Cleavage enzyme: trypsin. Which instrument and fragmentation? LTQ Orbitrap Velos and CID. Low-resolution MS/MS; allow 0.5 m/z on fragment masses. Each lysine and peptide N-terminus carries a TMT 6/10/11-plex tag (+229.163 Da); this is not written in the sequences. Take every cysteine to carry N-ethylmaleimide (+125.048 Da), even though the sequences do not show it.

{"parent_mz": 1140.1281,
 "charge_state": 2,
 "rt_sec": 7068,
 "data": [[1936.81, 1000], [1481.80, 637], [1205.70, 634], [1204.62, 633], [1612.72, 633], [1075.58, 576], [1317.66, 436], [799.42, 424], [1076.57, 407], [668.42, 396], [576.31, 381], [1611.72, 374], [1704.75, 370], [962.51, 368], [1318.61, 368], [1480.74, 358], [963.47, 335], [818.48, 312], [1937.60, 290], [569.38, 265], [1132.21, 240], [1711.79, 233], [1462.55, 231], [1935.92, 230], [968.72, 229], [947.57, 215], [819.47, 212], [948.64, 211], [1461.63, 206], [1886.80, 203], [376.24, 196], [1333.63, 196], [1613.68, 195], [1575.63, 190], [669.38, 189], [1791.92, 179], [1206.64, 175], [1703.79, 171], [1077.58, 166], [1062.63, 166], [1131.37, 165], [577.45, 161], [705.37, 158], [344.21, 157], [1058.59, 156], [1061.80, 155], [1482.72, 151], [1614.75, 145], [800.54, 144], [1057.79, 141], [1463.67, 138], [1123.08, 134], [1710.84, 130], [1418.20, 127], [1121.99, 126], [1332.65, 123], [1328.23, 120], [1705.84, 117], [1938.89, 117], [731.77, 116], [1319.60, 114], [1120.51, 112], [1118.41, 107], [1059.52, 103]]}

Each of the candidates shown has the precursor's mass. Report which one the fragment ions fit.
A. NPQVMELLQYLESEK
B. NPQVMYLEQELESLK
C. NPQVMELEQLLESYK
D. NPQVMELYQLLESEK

Best fit: B
Matches among the b and y ions: 10 for A, 21 for B, 10 for C and 14 for D.

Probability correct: 99%
Assigned peaks: b1 at 344.21, y1 at 376.24, b3 at 569.38, y3 at 576.31, y3 iso1 at 577.45, b4 at 668.42, b4 iso1 at 669.38, y4 at 705.37, b5 at 799.42, b5 iso1 at 800.54, y5 at 818.48, y5 iso1 at 819.47, y6 at 947.57, b6 at 962.51, y14^2 at 968.72, y7-NH3 or b7-NH3 at 1058.59, y7 at 1075.58, y7 iso1 at 1076.57, prec-H2O^2 at 1131.37, y8 at 1204.62, y9 at 1317.66, y9 iso1 at 1318.61, b9 at 1332.65, b10 at 1461.63, b10 iso1 at 1462.55, y10 at 1480.74, y11 at 1611.72, b12 at 1703.79, y12 at 1710.84, y14 at 1935.92